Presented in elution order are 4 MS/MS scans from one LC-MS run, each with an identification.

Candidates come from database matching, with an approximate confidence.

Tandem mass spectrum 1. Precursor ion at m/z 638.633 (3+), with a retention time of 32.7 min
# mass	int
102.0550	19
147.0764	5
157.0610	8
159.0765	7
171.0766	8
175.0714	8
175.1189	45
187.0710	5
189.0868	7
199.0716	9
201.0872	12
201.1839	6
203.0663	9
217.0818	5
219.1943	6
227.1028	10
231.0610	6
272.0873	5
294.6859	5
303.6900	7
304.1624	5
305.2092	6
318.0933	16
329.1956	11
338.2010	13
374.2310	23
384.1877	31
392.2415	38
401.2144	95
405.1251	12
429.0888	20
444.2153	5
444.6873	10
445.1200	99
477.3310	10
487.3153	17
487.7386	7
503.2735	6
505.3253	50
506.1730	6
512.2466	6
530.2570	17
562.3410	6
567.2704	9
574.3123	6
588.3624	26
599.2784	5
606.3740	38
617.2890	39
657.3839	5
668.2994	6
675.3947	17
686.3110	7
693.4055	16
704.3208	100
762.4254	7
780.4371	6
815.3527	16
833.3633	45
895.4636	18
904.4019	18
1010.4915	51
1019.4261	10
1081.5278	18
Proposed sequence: (itraq8)-SLTSSDDAESSEPER 99%
Formula: C69[13C]7H124N21[15N]O35; Calculated monoisotopic mass: 1912.8805 Da; Matched intensity: 77%; Neutral mass: 1912.877 Da
Annotated peaks: 175.1189 [y_1+], 304.1624 [y_2+], 401.2144 [y_3+], 530.2570 [y_4+], 617.2890 [y_5+], 704.3208 [y_6+], 833.3633 [y_7+], 904.4019 [y_8+], 1019.4261 [y_9+], 392.2415 [b_1+], 505.3253 [b_2+], 606.3740 [b_3+], 693.4055 [b_4+], 780.4371 [b_5+], 895.4636 [b_6+], 1010.4915 [b_7+], 1081.5278 [b_8+], 384.1877 [y_3-NH3+], 512.2466 [y_4-H2O+], 599.2784 [y_5-H2O+], 686.3110 [y_6-H2O+], 815.3527 [y_7-H2O+], 487.3153 [b_2-H2O+], 588.3624 [b_3-H2O+], 675.3947 [b_4-H2O+], 762.4254 [b_5-H2O+], 477.3310 [a_2+], 147.0764 [int. SS-CO], 157.0610 [int. SS-H2O], 159.0765 [int. DA-CO], 171.0766 [int. TS-H2O], 175.0714 [int. SS], 187.0710 [int. DA], 189.0868 [int. TS], 199.0716 [int. ES-H2O], 201.0872 [int. AE], 203.0663 [int. SD], 217.0818 [int. ES], 227.1028 [int. EP], 231.0610 [int. DD], 318.0933 [int. SDD], 405.1251 [int. SSDD], 102.0550 [E immonium], 305.2092 [intact tag]

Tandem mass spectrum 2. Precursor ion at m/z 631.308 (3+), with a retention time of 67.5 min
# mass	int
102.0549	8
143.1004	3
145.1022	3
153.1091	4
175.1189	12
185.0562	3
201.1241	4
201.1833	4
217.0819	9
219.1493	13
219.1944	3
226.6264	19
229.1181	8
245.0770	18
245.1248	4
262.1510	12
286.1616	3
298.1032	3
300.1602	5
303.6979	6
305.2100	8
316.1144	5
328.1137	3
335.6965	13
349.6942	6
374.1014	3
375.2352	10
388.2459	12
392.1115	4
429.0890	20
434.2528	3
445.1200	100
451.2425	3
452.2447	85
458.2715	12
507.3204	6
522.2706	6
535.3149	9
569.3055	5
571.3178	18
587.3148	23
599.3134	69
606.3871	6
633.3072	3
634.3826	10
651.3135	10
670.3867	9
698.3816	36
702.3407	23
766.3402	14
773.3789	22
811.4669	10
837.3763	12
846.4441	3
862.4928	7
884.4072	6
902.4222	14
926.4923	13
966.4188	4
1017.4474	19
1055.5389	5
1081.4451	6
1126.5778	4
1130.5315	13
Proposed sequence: (itraq8)-M(ox)FVLDEADEM(ox)LSR 99%
Formula: C73[13C]7H130N19[15N]O28S2; Calculated monoisotopic mass: 1890.9010 Da; Matched intensity: 69%; Neutral mass: 1890.902 Da
Annotated peaks: 175.1189 [y_1+], 262.1510 [y_2+], 375.2352 [y_3+], 522.2706 [y_4+], 651.3135 [y_5+], 766.3402 [y_6+], 837.3763 [y_7+], 966.4188 [y_8+], 1081.4451 [y_9+], 452.2447 [b_1+], 599.3134 [b_2+], 698.3816 [b_3+], 811.4669 [b_4+], 926.4923 [b_5+], 1055.5389 [b_6+], 1126.5778 [b_7+], 245.1248 [y_2-NH3+], 458.2715 [y_4-CH4SO+], 587.3148 [y_5-CH4SO+], 633.3072 [y_5-H2O+], 702.3407 [y_6-CH4SO+], 773.3789 [y_7-CH4SO+], 902.4222 [y_8-CH4SO+], 1017.4474 [y_9-CH4SO+], 1130.5315 [y_10-CH4SO+], 535.3149 [b_2-CH4SO+], 634.3826 [b_3-CH4SO+], 862.4928 [b_5-CH4SO+], 571.3178 [a_2+], 670.3867 [a_3+], 201.1241 [int. LS], 217.0819 [int. DE-CO], 229.1181 [int. LD], 245.0770 [int. DE], 298.1032 [int. DEA-H2O], 316.1144 [int. DEA], 374.1014 [int. DEM(ox)-H2O], 392.1115 [int. DEM(ox)], 102.0549 [E immonium], 305.2100 [intact tag]

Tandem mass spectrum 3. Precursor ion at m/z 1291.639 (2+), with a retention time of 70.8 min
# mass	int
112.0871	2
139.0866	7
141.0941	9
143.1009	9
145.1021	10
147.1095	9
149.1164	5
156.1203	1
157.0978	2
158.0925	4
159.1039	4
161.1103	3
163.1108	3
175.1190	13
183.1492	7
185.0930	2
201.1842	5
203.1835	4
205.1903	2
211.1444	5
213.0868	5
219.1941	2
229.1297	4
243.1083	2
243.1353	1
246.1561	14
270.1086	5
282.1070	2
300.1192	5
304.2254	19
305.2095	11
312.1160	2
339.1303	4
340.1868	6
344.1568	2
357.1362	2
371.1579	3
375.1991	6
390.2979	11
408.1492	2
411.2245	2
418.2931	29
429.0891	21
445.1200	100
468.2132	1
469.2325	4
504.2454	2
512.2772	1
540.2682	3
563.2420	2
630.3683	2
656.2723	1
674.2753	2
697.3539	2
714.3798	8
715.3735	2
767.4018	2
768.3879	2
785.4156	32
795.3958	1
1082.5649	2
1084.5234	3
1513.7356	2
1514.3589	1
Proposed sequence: (itraq8)-LPDGSSFTNQFPSDAPLEEAR 90%
Formula: C106[13C]7H172N29[15N]O39; Calculated monoisotopic mass: 2581.2603 Da; Matched intensity: 42%; Neutral mass: 2581.263 Da
Annotated peaks: 175.1190 [y_1+], 246.1561 [y_2+], 375.1991 [y_3+], 504.2454 [y_4+], 714.3798 [y_6+], 785.4156 [y_7+], 1084.5234 [y_10+], 418.2931 [b_1+], 630.3683 [b_3+], 158.0925 [y_1-NH3+], 229.1297 [y_2-NH3+], 697.3539 [y_6-NH3+], 767.4018 [y_7-H2O+], 768.3879 [y_7-NH3+], 390.2979 [a_1+], 270.1086 [int. PDG], 282.1070 [int. PSD-H2O], 300.1192 [int. PSD], 340.1868 [int. PLE], 344.1568 [int. TNQ], 357.1362 [int. PDGS], 371.1579 [int. PSDA], 411.2245 [int. APLE], 468.2132 [int. PSDAP], 469.2325 [int. PLEE], 540.2682 [int. PLEEA], 112.0871 [R-NH3 immonium], 305.2095 [intact tag], 715.3735 [y_6+ isotope]

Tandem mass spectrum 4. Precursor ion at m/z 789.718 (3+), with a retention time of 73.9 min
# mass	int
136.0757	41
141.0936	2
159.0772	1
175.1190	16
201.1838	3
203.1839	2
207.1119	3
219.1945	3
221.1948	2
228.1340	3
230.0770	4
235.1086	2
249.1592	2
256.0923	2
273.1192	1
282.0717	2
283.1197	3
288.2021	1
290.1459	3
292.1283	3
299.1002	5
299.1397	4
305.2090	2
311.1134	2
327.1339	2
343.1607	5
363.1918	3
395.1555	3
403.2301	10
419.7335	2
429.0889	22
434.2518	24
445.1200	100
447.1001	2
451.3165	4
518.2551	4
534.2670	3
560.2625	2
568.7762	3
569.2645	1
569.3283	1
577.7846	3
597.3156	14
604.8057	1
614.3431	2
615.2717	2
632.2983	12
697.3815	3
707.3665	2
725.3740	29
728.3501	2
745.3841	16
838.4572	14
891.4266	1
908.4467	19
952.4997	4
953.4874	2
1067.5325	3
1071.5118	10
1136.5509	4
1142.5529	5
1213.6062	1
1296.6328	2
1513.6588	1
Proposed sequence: (itraq8)-EYQLNDSAAYYLNDLDR 99%
Formula: C97[13C]7H155N26[15N]O36; Calculated monoisotopic mass: 2366.1333 Da; Matched intensity: 60%; Neutral mass: 2366.132 Da
Annotated peaks: 175.1190 [y_1+], 290.1459 [y_2+], 403.2301 [y_3+], 518.2551 [y_4+], 632.2983 [y_5+], 745.3841 [y_6+], 908.4467 [y_7+], 1071.5118 [y_8+], 1142.5529 [y_9+], 1213.6062 [y_10+], 434.2518 [b_1+], 597.3156 [b_2+], 725.3740 [b_3+], 838.4572 [b_4+], 952.4997 [b_5+], 1067.5325 [b_6+], 1296.6328 [b_9+], 273.1192 [y_2-NH3+], 615.2717 [y_5-NH3+], 728.3501 [y_6-NH3+], 891.4266 [y_7-NH3+], 707.3665 [b_3-H2O+], 1136.5509 [b_7-H2O+], 569.3283 [a_2+], 697.3815 [a_3+], 159.0772 [int. SA], 207.1119 [int. AY-CO], 228.1340 [int. LN], 230.0770 [int. ND], 235.1086 [int. AY], 292.1283 [int. YQ], 299.1397 [int. YY-CO], 327.1339 [int. YY], 343.1607 [int. LND], 136.0757 [Y immonium], 305.2090 [intact tag], 953.4874 [b_5+ isotope]

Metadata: Origin (species): Rattus rattus. Conditions of this sample: material: INS-1E insulinoma cells; strain: INS-1E. The proteins were cleaved with trypsin. Fragmentation by HCD; spectra measured on LTQ Orbitrap Velos.